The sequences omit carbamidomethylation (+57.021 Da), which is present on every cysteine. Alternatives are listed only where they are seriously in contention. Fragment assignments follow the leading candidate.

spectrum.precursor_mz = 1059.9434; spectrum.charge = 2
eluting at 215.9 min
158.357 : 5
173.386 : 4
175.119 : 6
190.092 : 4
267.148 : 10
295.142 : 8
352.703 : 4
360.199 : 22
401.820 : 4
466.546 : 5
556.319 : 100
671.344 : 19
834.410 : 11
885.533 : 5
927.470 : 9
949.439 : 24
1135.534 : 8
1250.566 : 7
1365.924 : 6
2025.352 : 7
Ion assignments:
y1 175.119
a2 267.148
b2 295.142
y3 360.199
y5 556.319
y6 671.344
y7 834.410
y8 949.439
y10 1135.534
y11 1250.566
Peptide: FFDANCNDSVDYDPVNAR 0.99
PTMs: only the fixed ones; Chemical formula: C90H127N25O33S; Bond coverage: 9 of 17; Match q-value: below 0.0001; From protein: EB1 C-terminal domain-containing protein (TRIADDRAFT_57922, B3S246); Position in protein: 66-83; Precursor neutral mass: 2117.872 Da; Order not fixed by the main ion series: D3-N7, S9-V10, P14-V15, N16-A17

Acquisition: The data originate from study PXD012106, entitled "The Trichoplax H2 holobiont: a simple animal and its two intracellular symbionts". Organism of origin: Trichoplax sp. H2. Peptides were generated by digestion with trypsin. The peptide ions were fragmented by HCD; the mass spectrometer was Q Exactive.